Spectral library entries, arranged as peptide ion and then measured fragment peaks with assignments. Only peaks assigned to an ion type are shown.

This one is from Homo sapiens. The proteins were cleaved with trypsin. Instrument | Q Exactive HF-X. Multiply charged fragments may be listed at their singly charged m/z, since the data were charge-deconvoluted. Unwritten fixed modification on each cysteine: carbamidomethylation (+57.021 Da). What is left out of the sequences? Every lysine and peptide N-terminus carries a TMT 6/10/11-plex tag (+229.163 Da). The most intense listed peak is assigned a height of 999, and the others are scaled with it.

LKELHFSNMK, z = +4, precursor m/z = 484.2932
110.072[710] imm. H
120.081[628] imm. F
202.083[16] internal SN
207.113[32] internal FS-28
230.171[349] intact tag
235.108[19] internal FS
285.135[20] internal HF
343.255[29] b_1
376.277[356] y_1
463.308[19] b_4-17^2
487.307[28] internal KE
507.317[156] y_2
604.334[28] y_3-17
621.361[133] y_3
672.518[20] a_2
691.364[41] y_4-17
700.513[72] b_2
708.392[185] y_4
801.562[220] a_3
829.557[999] b_3
855.462[46] y_5
914.646[299] a_4
942.641[875] b_4
1051.705[532] a_5
1079.700[438] b_5
1313.803[30] b_7
1410.824[16] b_8-17
1427.843[23] b_8
Posterior probability: 99%